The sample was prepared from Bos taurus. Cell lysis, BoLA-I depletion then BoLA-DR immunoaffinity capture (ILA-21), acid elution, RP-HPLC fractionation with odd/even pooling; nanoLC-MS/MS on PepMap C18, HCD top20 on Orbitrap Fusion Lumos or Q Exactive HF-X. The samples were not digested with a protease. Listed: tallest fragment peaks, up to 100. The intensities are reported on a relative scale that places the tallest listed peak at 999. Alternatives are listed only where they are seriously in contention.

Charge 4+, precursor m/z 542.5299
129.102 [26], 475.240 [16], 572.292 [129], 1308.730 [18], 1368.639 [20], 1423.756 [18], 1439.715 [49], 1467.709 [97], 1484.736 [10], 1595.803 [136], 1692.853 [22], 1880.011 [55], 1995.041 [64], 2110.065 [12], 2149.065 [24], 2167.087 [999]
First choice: GDDSRPGPWRPFVKPGGWR
Assignment confidence: fairly high, 90%
Elemental formula: C99H143N31O25; Monoisotopic mass: 2166.0871 Da; Cleavages seen: 7 of 18; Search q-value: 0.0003; Protein: Eukaryotic translation initiation factor 3 subunit A (EIF3A, A0AAA9S6A7); Residues: 1140-1158; Protein's organism: Bos taurus; Observed mass: 2166.090 Da; Residues whose order the peaks leave open: S4-F12, G16-R19
Peak identities: 475.240 is y4 | 572.292 is y5 | 1880.011 is y16 | 1995.041 is y17 | 2110.065 is y18 | 1368.639 is b12 | 1467.709 is b13 | 1595.803 is b14 | 1692.853 is b15 | 1439.715 is a13 | 2167.087 is p